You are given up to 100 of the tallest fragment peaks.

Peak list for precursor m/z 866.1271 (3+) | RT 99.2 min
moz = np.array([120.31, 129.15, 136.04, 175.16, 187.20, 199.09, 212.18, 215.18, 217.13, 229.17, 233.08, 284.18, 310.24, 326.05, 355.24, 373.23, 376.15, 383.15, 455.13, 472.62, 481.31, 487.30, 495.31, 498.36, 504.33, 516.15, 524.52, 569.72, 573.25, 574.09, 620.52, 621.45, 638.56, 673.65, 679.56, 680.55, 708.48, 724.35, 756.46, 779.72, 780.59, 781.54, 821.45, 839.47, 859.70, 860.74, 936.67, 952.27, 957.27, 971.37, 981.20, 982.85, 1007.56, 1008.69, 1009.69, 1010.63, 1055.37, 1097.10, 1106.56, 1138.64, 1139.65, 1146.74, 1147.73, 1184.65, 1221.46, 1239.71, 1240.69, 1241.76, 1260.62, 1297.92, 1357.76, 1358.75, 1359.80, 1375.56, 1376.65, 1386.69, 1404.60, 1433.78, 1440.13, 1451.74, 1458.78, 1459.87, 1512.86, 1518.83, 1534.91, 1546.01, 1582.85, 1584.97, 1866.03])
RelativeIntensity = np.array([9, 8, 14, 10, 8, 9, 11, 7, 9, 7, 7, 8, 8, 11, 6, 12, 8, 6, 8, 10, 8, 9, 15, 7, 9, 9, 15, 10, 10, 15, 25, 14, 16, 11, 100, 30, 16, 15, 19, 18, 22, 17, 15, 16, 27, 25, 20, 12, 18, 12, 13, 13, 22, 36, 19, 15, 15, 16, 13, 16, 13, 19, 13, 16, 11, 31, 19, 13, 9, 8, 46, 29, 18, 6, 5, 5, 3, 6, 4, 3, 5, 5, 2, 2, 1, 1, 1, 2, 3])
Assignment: KGNPPVMPSVMTPGGPLDLSSVLFR 99%
Formula: C116H190N30O33S2 | Precursor error: +1.6 ppm | Intensity explained: 40% | Bond coverage: 12 of 24 | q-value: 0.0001 | Observed mass: 2595.359 Da
Peak identities:
175.16 y1+
199.09 b4++
455.13 b9++
504.33 b10++
574.09 y10++
620.52 b12++
621.45 y5+
679.56 y13++
708.48 y6+
724.35 b7+
821.45 b8+ or y7+
936.67 y8+
1007.56 b10+
1138.64 b11+
1139.65 b11+ M+1
1146.74 y10+
1147.73 y10+ M+1
1239.71 b12+
1240.69 b12+ M+1
1260.62 y12+
1357.76 y13+
1358.75 y13+ M+1
1433.78 b15-NH3+
1458.78 y14+
1459.87 y14+ M+1

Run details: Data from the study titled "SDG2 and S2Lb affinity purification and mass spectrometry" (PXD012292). Taxon: Arabidopsis thaliana. Sample conditions: material: seedlings; time: 10 days old. The enzyme used for digestion was trypsin. Tandem mass spectra were obtained on Orbitrap Fusion. The fragment scans are low resolution (about ±0.5 m/z).